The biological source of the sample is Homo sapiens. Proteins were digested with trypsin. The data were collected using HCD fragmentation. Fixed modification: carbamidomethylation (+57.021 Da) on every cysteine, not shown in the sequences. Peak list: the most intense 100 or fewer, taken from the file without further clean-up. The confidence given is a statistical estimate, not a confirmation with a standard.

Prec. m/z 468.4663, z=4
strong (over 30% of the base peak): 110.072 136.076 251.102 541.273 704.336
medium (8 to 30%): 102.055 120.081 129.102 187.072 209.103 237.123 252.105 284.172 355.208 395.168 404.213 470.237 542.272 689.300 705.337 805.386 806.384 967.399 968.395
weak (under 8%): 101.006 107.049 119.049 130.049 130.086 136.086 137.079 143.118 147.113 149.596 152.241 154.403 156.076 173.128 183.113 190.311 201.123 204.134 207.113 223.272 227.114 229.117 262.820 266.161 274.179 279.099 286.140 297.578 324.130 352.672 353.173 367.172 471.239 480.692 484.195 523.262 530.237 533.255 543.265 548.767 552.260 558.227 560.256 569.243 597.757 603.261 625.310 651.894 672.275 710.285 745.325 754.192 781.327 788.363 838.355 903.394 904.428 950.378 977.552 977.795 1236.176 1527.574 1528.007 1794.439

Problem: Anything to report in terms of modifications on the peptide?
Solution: Yes, it bears oxidation on M3.

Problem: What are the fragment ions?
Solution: 147.113 (y1) | 284.172 (y2) | 355.208 (y3) | 470.237 (y4) | 541.273 (y5) | 704.336 (y6) | 352.672 (y6²⁺) | 805.386 (y7) | 279.099 (b2) | 710.285 (b5) | 781.327 (b6) | 838.355 (b7) | 967.399 (b8) | 484.195 (b8²⁺) | 129.102 (y1-H2O) | 130.086 (y1-NH3) | 266.161 (y2-H2O) | 523.262 (y5-H2O) | 788.363 (y7-NH3) | 903.394 (b8-CH4SO) | 950.378 (b8-NH3) | 251.102 (a2) | 173.128 (internal VT-CO) | 183.113 (internal VT-H2O) | 187.072 (internal GE) | 201.123 (internal VT) | 209.103 (internal AH) | 229.117 (internal EV) | 286.140 (internal GEV) | 324.130 (internal DAH) | 395.168 (internal ADAH) | 102.055 (immonium E) | 110.072 (immonium H) | 136.076 (immonium Y) | 137.079 (immonium Y iso1) | 252.105 (a2 iso1) | 353.173 (y6²⁺ iso1) | 471.239 (y4 iso1) | 542.272 (y5 iso1) | 705.337 (y6 iso1) | 806.384 (y7 iso1) | 968.395 (b8 iso1)

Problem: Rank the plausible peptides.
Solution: DYM[Oxidation]RQAGEVTYADAHK (prob. 0.99)